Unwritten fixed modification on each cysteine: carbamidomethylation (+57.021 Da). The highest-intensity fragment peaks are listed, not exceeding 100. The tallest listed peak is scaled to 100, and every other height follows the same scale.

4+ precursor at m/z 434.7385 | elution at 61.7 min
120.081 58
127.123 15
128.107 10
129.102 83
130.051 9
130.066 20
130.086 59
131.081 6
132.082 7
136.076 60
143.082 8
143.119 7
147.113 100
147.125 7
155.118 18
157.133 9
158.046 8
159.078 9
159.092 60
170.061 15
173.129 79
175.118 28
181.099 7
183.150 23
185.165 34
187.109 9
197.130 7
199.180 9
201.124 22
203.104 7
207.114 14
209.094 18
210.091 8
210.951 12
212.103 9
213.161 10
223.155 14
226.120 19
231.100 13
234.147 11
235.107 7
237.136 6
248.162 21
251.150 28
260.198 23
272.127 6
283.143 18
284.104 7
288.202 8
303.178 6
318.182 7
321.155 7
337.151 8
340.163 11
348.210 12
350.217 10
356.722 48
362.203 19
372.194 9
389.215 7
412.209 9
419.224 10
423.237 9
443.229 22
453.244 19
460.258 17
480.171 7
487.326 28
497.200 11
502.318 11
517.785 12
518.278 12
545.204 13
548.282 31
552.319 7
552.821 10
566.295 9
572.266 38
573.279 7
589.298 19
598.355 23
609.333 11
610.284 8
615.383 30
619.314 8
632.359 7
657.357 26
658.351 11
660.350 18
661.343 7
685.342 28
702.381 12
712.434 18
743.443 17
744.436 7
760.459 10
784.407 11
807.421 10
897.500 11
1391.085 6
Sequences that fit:
  (+26.02)-KYAAELHLVHWNTK (prob. 0.90)
PTMs: an acetaldehyde adduct on the N-terminus; Theoretical neutral mass: 1734.9206 Da; Precursor error: +2.5 ppm; Cleavages seen: 13 of 13; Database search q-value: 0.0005
Fragment matches: y1 at 147.113, y1-18 at 129.102, Imm-Y at 136.076, Imm-W at 159.092, y1-17 at 130.086, b5-17 at 572.266, y4 at 548.282, y5 at 685.342, b4-17 at 443.229, y2 at 248.162, y3 at 362.203, b5 at 589.298, b1 at 155.118, b4 at 460.258, a1 at 127.123, b6 at 702.381, y8^2 at 517.785, y7 at 897.500, y6 at 784.407, internal-HLV at 350.217, b3-17 at 372.194, b2 at 318.182, b3 at 389.215, internal-AAE at 272.127

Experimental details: Origin (species): Homo sapiens. Conditions of this sample: material: wound fluid; clinical group: fingertip amputation wound; treatment: silicone finger cap. Digest: trypsin. Which instrument? Q Exactive HF.